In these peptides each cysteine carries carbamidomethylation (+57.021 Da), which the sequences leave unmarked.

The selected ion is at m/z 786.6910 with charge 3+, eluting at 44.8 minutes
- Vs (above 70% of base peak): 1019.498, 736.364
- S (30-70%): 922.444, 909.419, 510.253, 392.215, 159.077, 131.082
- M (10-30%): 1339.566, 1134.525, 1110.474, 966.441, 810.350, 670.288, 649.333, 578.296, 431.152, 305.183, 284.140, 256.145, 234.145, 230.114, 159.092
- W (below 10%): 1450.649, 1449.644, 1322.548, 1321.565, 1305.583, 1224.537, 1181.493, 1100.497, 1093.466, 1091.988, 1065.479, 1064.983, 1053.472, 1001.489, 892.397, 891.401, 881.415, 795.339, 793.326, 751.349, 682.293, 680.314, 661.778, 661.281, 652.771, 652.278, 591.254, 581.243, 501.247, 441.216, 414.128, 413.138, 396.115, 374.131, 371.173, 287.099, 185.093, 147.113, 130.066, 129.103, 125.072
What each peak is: {"129.103": "y1-H2O", "131.082": "a2", "147.113": "y1", "159.077": "b2", "159.092": "Imm-W", "230.114": "b3", "234.145": "y2", "256.145": "PW-CO internal", "284.140": "PW internal", "287.099": "GND internal", "305.183": "y3", "371.173": "PWS internal", "374.131": "SGND internal", "392.215": "y4", "501.247": "y9-H2O++", "510.253": "y9++", "578.296": "y5", "649.333": "y6", "661.281": "b14-H2O++", "661.778": "b14-NH3++", "670.288": "b14++", "682.293": "b7", "736.364": "y7", "793.326": "b8-NH3", "810.350": "b8", "891.401": "b9-H2O", "892.397": "b9-NH3", "909.419": "b9", "922.444": "y8", "966.441": "b10", "1001.489": "y9-H2O", "1019.498": "y9", "1053.472": "b11", "1064.983": "y20++", "1065.479": "y20++ M+1", "1091.988": "y21-NH3++", "1093.466": "b12-NH3", "1100.497": "y21++", "1134.525": "y10", "1224.537": "b13", "1305.583": "y12", "1321.565": "b14-H2O", "1322.548": "b14-NH3", "1339.566": "b14", "1449.644": "y14", "1450.649": "y14 M+1"}
Top hit: SAASNNHQVGSGNDPWSAWSASK
Reliability: very strong, 99%
Modifications: none
Chemical formula: C99H144N32O36
Explained intensity: 87%
From protein: Sorting nexin-9 (SNX9, Q9Y5X1)
Residues: 93-115
Taxon: Homo sapiens
Precursor neutral mass: 2357.051 Da
Residues whose order the peaks leave open: S1-A2, S4-H7, G12-N13

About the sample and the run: In terms of species, the sample is from Homo sapiens. Fragmentation used: HCD.